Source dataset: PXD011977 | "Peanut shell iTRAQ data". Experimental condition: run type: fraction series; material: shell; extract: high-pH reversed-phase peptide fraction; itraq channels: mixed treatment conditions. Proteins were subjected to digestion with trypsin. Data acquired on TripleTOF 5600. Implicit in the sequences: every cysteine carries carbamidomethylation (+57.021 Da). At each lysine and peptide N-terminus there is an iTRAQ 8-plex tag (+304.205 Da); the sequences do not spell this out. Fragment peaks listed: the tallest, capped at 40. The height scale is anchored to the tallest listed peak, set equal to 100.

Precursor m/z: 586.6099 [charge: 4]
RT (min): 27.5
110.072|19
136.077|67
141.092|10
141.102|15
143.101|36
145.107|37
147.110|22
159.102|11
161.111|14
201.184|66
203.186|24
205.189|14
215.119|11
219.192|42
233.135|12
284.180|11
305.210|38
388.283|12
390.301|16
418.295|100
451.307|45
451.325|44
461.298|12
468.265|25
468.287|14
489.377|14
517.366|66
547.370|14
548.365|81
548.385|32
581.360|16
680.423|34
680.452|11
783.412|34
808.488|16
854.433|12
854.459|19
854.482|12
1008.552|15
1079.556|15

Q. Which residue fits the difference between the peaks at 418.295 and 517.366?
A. Gap: 99.071 | Match: valine (V) | Residue mass: 99.068

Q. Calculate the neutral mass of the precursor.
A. 2342.410 Da. Working: subtract the proton mass 1.00728 from the m/z, then multiply by 4.

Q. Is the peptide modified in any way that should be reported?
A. No, none to report.

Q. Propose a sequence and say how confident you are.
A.
1) LVYAGAELELKPK - 99%

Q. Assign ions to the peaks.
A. 451.33 is y1, 548.37 is y2, 547.37 is y4++, 418.30 is b1, 517.37 is b2, 680.42 is b3, 808.49 is b5, 1008.55 is b7, 390.30 is a1, 489.38 is a2, 136.08 is Imm-Y, 305.21 is cleaved tag